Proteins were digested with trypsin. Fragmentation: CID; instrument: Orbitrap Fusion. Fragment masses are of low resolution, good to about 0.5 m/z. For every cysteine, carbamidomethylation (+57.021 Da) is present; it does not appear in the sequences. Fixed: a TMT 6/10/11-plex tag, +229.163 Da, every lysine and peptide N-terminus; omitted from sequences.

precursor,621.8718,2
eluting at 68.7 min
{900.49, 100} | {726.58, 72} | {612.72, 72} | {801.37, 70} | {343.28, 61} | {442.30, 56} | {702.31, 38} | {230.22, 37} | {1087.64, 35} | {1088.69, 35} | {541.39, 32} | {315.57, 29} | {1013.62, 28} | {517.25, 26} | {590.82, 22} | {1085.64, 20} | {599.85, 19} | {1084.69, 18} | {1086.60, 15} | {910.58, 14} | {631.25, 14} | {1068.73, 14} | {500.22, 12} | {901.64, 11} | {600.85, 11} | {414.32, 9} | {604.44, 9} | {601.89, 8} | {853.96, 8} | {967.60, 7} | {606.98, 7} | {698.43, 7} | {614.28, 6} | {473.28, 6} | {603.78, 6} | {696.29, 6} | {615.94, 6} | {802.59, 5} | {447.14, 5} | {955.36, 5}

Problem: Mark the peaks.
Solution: 517.25 -> y5; 631.25 -> y6; 702.31 -> y7; 801.37 -> y8; 900.49 -> y9; 343.28 -> b1; 442.30 -> b2; 541.39 -> b3; 726.58 -> b5; 910.58 -> b7; 967.60 -> b8; 1068.73 -> b9; 500.22 -> y5-NH3; 614.28 -> y6-NH3; 414.32 -> a2; 698.43 -> a5; 612.72 -> p-H2O++; 901.64 -> y9 isotope

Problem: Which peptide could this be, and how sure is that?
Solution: LVVANPSGTR - near certain

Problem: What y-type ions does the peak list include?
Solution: y5, y6, y7, y8 and y9.